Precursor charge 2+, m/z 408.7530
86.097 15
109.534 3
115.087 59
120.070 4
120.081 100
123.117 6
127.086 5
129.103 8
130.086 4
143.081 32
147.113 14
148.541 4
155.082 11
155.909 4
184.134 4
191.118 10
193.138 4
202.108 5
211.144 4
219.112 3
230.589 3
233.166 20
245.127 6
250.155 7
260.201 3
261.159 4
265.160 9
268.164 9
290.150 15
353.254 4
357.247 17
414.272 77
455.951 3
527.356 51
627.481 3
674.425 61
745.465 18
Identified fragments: y1 +K = 147.113; y2 +L = 260.201; y3 +P = 357.247; y4 +G = 414.272; y5 +L = 527.356; y6 +F = 674.425; y7 +A = 745.465; b2 +AA = 143.081; b3 +F = 290.150; y1-H2O = 129.103; y1-NH3 = 130.086; a2 = 115.087; int(GP-CO) = 127.086; int(GP) = 155.082; int(AF-CO) = 191.118; int(PL) = 211.144; int(AF) = 219.112; int(FL-CO) = 233.166; int(FL) = 261.159; int(LGP) = 268.164; imm. L/I = 86.097; imm. F = 120.081
Peptide matches:
* AAFLGPLK (99%)
Modifications: none; Chemical formula: C40H65N9O9; Theoretical neutral mass: 815.4905 Da; Explained intensity: 89%; Taxon: Hypsibius exemplaris; Residues whose order the peaks leave open: none

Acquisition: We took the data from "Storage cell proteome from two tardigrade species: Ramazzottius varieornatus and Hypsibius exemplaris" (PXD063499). Organisms in this study: Ramazzottius varieornatus and Hypsibius exemplaris. The sample: material: storage cells; treatment: starved 48 h. Enzyme used for proteolysis: trypsin. Fragmentation by HCD; spectra measured on Orbitrap Exploris 480.